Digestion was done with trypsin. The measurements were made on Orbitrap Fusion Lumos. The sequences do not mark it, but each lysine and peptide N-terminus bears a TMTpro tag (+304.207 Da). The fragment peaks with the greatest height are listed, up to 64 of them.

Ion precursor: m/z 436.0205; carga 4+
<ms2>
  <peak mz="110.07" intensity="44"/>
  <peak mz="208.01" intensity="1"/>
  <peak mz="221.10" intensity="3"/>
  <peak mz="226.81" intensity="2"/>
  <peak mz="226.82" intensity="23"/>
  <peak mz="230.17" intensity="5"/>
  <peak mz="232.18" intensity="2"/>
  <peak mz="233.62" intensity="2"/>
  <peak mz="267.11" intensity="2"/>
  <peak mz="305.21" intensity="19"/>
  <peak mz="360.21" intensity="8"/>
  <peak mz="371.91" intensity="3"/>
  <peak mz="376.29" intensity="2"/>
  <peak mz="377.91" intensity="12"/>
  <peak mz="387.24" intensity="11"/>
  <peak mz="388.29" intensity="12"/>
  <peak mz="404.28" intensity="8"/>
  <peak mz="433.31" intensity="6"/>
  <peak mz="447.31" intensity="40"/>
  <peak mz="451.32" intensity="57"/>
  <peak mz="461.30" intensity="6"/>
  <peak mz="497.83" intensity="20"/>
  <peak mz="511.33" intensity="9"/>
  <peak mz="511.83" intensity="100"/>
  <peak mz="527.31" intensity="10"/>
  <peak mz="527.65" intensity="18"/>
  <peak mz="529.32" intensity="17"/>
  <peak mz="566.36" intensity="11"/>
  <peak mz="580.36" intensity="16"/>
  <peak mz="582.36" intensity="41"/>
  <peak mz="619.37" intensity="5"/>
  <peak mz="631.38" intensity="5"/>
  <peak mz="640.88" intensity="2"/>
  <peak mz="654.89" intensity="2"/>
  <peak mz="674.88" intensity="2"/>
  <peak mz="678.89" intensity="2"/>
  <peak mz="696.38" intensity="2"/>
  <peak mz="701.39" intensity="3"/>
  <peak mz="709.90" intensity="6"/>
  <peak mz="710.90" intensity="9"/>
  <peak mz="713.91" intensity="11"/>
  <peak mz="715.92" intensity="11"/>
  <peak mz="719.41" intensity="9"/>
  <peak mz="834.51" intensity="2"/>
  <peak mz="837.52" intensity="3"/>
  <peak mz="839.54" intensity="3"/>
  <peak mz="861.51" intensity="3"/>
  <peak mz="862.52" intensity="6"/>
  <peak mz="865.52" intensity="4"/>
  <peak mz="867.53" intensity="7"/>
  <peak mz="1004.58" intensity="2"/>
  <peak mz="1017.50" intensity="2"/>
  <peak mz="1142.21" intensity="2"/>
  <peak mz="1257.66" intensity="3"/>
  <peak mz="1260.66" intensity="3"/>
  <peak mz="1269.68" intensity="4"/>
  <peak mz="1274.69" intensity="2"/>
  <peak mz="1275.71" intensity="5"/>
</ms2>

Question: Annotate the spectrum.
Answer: {"y1 +K": 451.32, "y2 +M": 582.36, "y3 +H": 719.41, "y3(2+)": 360.21, "y5(2+) +KE": 640.88, "b1 +V": 404.28, "b2 +G": 461.30, "b3(2+) +K": 447.31, "b4(2+) +E": 511.83, "b5(2+) +H": 580.36, "b5(3+)": 387.24, "a1": 376.29, "a2": 433.31, "internal-EH": 267.11, "internal-GKE": 619.37, "imm H": 110.07, "intact tag": 305.21}

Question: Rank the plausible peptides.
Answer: VGKEHMK 99%